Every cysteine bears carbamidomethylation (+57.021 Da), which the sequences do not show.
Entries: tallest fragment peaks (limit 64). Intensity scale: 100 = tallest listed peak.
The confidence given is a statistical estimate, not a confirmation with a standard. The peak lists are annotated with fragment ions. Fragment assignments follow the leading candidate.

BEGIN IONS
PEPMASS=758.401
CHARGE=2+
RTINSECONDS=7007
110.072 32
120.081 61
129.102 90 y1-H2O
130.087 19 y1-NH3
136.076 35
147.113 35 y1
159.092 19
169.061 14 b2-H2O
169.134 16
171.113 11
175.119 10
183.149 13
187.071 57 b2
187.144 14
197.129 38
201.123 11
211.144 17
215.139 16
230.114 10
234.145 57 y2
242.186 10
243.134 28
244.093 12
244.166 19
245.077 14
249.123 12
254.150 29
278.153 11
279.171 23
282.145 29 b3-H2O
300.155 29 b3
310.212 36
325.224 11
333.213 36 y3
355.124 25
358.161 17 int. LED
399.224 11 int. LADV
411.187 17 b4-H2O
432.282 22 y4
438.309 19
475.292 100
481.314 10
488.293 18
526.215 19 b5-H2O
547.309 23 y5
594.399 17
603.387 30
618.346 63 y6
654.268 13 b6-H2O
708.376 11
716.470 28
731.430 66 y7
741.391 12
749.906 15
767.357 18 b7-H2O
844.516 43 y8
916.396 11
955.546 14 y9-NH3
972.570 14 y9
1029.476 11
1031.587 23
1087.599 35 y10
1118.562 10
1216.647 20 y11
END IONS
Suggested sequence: EGLEDQLLADVVSK - 0.99
PTMs: none; Theoretical neutral mass: 1514.7828 Da; Backbone bonds with an ion: 12 of 13; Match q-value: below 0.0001; Organism: Nematostella vectensis; Neutral mass: 1514.787 Da; Residues the ladder does not order: E1-G2

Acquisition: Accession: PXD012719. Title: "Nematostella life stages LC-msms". The sample comes from Nematostella vectensis. Protease for the digest: trypsin. Fragment spectra were generated by HCD and measured on Q Exactive.